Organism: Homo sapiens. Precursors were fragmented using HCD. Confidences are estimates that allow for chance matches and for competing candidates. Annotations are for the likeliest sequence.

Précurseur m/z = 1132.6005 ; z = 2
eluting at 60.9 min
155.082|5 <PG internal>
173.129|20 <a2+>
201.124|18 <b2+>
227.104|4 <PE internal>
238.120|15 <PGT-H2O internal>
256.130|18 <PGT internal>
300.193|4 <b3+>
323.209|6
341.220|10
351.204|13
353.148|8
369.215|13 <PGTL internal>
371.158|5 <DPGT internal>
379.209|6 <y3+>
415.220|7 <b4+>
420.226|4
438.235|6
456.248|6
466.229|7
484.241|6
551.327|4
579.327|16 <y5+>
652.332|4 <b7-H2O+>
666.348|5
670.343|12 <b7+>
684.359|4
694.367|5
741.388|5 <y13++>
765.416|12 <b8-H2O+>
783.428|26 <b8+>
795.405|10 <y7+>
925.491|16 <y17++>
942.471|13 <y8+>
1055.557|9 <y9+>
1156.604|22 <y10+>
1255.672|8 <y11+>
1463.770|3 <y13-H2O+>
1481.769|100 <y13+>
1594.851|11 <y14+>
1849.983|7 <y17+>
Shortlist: {"SLVDPGTLPEVTLFTDTVGFR": 0.99}
PTMs: none
Precursor mass error: +5.7 ppm
From protein: Protein-arginine deiminase type-1 (PADI1, Q9ULC6)
Observed mass: 2263.186 Da
Residues the ladder does not order: S1-L2, P5-T7, P9-E10, T15-D16, T17-V18, G19-R21